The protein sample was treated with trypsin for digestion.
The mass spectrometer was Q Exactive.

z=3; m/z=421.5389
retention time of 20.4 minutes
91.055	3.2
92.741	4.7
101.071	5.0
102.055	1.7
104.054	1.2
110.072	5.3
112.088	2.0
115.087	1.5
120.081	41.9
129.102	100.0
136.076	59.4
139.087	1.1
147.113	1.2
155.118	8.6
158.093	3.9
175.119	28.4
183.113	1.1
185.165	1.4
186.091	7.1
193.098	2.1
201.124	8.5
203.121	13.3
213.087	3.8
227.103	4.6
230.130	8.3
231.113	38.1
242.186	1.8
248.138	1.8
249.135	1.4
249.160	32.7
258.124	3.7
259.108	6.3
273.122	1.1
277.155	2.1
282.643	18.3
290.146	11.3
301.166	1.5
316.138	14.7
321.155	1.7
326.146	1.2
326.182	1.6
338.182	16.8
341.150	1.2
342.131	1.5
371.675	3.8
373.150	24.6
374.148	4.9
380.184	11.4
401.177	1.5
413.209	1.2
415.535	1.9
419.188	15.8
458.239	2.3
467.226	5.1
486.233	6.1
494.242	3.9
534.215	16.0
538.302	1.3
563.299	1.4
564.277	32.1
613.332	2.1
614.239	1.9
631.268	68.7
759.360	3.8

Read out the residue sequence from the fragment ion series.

Charge 3+ and m/z 421.5389 put the neutral mass of the precursor at 1261.595 Da.

Stepping through the y ions from the C-terminus, beginning from water plus a proton (19.018):
y1 175.119: +156.101 = R
y2 290.146: +115.027 = D
y3 419.188: +129.042 = E
y4 534.215: +115.027 = D
y5 631.268: +97.053 = P
y6 759.360: +128.092 = K
Last y ion to MH+: 503.24 = residues left unassigned

These singly charged ions give only part of the sequence: {503.24}KPDEDR.

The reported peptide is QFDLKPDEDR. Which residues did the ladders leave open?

QFDL accounts for the 503.24 gap (calc. 503.238).
Peptide mass: 1261.594 Da (calculated).

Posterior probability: 99%
Assignments:
* 101.071 = a1
* 102.055 = E immonium
* 112.088 = R-17 immonium
* 120.081 = F immonium
* 158.093 = y1-17
* 175.119 = y1
* 213.087 = int(PD)
* 242.186 = int(LK)
* 248.138 = a2
* 258.124 = b2-18
* 259.108 = b2-17
* 273.122 = y2-17
* 290.146 = y2
* 316.138 = y5(2+)
* 342.131 = int(PDE)
* 371.675 = y6-17(2+)
* 373.150 = b3-18
* 380.184 = y6(2+)
* 401.177 = y3-18
* 415.535 = prec-18(3+)
* 419.188 = y3
* 486.233 = b4-18
* 494.242 = y8(2+)
* 534.215 = y4
* 614.239 = y5-17
* 631.268 = y5
* 759.360 = y6